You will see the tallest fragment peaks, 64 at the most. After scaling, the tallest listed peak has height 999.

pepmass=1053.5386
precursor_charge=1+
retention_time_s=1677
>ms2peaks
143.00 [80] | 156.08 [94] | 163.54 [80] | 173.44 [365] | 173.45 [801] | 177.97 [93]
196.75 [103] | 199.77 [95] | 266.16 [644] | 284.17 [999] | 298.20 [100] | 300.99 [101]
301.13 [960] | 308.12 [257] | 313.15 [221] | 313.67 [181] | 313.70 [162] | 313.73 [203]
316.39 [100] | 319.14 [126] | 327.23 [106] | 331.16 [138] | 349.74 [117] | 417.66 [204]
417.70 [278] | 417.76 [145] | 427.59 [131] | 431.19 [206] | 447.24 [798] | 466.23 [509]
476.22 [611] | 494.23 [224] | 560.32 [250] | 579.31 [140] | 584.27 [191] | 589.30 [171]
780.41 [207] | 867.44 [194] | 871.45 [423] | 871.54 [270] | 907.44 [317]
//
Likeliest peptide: SVSGYIYHK [99%]
PTMs: none
Theoretical neutral mass: 1052.5291 Da
Mass error: +2.1 ppm
Explained intensity: 49%
Cleavages seen: 7 of 8
From protein: Regulator of nonsense transcripts 1 (UPF1, Q92900)
Taxon: Homo sapiens
Residues whose order the peaks leave open: S1-V2
Peak assignments:
* 266.16 = y2-H2O
* 284.17 = y2
* 308.12 = int. SGY
* 313.15 = b4-H2O
* 331.16 = b4
* 447.24 = y3
* 466.23 = a5
* 476.22 = b5-H2O
* 494.23 = b5
* 560.32 = y4
* 589.30 = b6-H2O
* 780.41 = y6
* 867.44 = y7
* 907.44 = b8

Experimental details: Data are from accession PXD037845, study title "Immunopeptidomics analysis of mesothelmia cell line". Sample source (organism): Homo sapiens. Peptides analyzed as is, no protease digest. Acquisition instrument: Orbitrap Fusion.